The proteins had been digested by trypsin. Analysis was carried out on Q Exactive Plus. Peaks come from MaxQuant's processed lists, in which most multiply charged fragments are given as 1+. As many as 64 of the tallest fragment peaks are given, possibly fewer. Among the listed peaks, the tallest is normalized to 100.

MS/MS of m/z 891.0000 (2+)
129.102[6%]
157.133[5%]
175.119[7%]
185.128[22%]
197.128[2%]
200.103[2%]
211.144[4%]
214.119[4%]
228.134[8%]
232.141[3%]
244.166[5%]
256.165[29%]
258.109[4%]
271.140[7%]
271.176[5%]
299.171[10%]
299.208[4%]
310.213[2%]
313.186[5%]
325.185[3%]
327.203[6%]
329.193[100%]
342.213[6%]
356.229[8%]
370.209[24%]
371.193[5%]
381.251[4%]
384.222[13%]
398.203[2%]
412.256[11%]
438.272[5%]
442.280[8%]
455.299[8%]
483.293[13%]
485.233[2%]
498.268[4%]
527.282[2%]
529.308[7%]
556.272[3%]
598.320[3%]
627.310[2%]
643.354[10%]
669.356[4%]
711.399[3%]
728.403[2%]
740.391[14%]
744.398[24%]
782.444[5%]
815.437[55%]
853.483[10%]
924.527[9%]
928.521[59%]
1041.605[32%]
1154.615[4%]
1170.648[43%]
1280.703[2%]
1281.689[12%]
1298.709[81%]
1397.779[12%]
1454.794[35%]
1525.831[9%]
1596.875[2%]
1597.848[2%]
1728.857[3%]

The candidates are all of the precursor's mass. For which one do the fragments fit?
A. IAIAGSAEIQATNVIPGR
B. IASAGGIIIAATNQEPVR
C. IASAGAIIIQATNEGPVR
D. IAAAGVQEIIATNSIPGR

D, IAAAGVQEIIATNSIPGR. Matches among the b and y ions: 6 for A, 3 for B, 3 for C and 23 for D.

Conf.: 99%
Ion assignments: 329.193 (y3+), 1298.709 (y12+), 928.521 (y9+), 815.437 (y8+), 1170.648 (y11+), 1454.794 (y14+), 1041.605 (y10+), 256.165 (b3+), 744.398 (y7+), 185.128 (b2+), 740.391 (b8+), 483.293 (b6+), 384.222 (b5+), 1281.689 (y12-NH3+), 1397.779 (y13+), 853.483 (b9+), 643.354 (y6+), 299.171 (int. AAGV), 1525.831 (y15+), 228.134 (int. VQ), 356.229 (a5+), 442.280 (y4+), 455.299 (a6+), 529.308 (y5+), 175.119 (y1+), 271.140 (int. AAAG), 327.203 (b4+), 157.133 (a2+), 371.193 (int. QEI), 258.109 (int. QE), 211.144 (int. IP), 299.208 (a4+), 214.119 (int. AAA), 232.141 (y2+), 200.103 (int. AAG), 1280.703 (y12-H2O+), 1596.875 (y16+)